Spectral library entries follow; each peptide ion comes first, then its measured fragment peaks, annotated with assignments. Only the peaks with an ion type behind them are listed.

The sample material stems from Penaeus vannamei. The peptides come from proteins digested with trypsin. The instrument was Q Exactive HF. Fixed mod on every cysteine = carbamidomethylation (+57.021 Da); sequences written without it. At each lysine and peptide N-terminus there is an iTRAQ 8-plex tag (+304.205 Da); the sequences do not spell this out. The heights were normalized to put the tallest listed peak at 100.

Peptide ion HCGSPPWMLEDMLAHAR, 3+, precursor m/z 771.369
364.673 = 100 = b(4)-H2O(2+), 175.119 = 97 = y(1)
942.446 = 47 = y(8), 728.331 = 45 = b(4)-H2O
110.071 = 41 = imm H, 698.382 = 41 = y(6)
813.405 = 37 = y(7), 1055.534 = 36 = y(9)
159.091 = 32 = imm W, 413.200 = 32 = b(5)-H2O(2+)
454.248 = 30 = y(4), 746.347 = 26 = b(4)
442.265 = 26 = b(1), 563.769 = 25 = b(7)(2+)
Reliability: 0.99

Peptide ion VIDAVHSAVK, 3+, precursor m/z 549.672
110.071 = 100 = imm H, 703.426 = 47 = b(4)
802.495 = 39 = b(5), 451.315 = 36 = y(1)
632.389 = 35 = b(3), 708.452 = 29 = y(4)
404.279 = 27 = b(1), 621.420 = 16 = y(3)
423.259 = 16 = y(5)(2+), 470.280 = 16 = b(6)(2+)
504.791 = 15 = b(7)-H2O(2+), 513.796 = 13 = b(7)(2+)
414.254 = 12 = y(5)-H2O(2+), 305.209 = 10 = cleaved tag
225.098 = 9 = int(HS), 543.668 = 8 = parent-H2O(3+)
540.310 = 8 = b(8)-H2O(2+), 845.511 = 7 = y(5)
517.364 = 7 = b(2), 376.287 = 4 = a(1)
207.088 = 3 = int(HS-H2O)
Reliability: 0.99